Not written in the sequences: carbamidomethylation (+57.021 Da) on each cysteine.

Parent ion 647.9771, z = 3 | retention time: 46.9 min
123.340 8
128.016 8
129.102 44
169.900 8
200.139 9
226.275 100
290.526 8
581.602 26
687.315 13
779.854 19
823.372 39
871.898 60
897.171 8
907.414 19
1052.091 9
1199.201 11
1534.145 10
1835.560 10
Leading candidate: KAPSGQGTNTFDRFEMR 90%
Formula: C82H128N26O27S | Calculated mass: 1940.9163 Da | Intensity explained: 45% | Backbone bonds with an ion: 5 of 16 | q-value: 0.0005 | From protein: Small ribosomal subunit protein uS10 domain-containing protein (CHLRE_16g660150v5, A0A2K3CTK0) | Position in protein: 69-85 | Order not shown by the fragments: G5-Q6, G7-R17
What each peak is:
200.139  b2
581.602  y15(3+)
687.315  y11(2+)
779.854  y13(2+)
823.372  y14(2+)
871.898  y15(2+)
907.414  y16(2+)

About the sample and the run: Species listed for the study: Synechocystis sp. PCC 6803 and Chlamydomonas reinhardtii. Conditions of this sample: extract: co-immunoprecipitation eluate, in-gel trypsin digest. Digestion was done with trypsin. Note that fragmentation was by HCD.